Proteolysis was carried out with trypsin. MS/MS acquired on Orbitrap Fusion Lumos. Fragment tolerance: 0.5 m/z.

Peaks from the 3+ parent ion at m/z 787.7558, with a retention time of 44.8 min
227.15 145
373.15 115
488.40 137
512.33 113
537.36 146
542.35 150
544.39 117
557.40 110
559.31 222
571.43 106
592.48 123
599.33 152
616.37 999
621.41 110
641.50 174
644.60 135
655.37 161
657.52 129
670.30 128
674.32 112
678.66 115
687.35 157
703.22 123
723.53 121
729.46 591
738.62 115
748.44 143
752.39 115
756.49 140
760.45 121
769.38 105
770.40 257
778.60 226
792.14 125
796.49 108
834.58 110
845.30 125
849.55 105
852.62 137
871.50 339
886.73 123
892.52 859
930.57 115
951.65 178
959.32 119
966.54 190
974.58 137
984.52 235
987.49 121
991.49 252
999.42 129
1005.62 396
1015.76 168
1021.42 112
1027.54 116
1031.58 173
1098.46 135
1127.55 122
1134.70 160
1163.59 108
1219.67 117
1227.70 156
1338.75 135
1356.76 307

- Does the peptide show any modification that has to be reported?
  Nope.

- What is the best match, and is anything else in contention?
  {"ILVESLTDIDQELYLGAVVDR": "high"}

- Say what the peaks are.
  b2+ = 227.15, y4+ = 488.40, b5+ = 542.35, y5+ = 559.31, y6-NH3+ = 599.33, y6+ = 616.37, b6+ = 655.37, y7+ = 729.46, b7+ = 756.49, b8+ = 871.50, y8+ = 892.52, b9-H2O+ = 966.54, b9+ = 984.52, y9-H2O+ or b18++ = 987.49, y9+ = 1005.62, b19-H2O++ = 1027.54, y10+ = 1134.70, b11+ = 1227.70, b12-H2O+ = 1338.75, b12+ = 1356.76